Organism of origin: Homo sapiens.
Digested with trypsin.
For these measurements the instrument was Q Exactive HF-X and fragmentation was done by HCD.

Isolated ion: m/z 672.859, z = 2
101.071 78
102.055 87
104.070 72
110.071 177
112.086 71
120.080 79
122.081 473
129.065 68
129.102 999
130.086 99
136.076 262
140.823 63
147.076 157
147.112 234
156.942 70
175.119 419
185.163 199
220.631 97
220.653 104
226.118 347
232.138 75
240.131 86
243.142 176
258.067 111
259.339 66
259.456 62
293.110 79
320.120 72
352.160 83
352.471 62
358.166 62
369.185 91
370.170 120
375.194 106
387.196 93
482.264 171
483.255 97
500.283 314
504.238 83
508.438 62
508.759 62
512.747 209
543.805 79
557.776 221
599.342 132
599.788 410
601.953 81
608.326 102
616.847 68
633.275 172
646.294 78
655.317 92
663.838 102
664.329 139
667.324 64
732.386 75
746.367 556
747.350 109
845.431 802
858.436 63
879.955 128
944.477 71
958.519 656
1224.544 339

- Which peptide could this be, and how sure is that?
  GSNKLVIEEAER
Assignment confidence: 99%

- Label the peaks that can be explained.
  y(1) (175.119), y(3) (375.194), y(4) (504.238), y(5) (633.275), y(6) (746.367), y(7) (845.431), y(8) (958.519), y(9)(2+) (543.805), b(4) (387.196), b(5) (500.283), b(6) (599.342), y(3)-NH3 (358.166), b(4)-H2O (369.185), b(4)-NH3 (370.170), b(5)-H2O (482.264), b(5)-NH3 (483.255), prec-H2O(2+) (663.838), prec-NH3(2+) (664.329), imm. E (102.055), imm. R-NH3 (112.086)

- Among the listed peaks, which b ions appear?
  b4, b5 and b6.

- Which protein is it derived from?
  T-complex protein 1 subunit delta (CCT4, P50991), residues 392 to 403.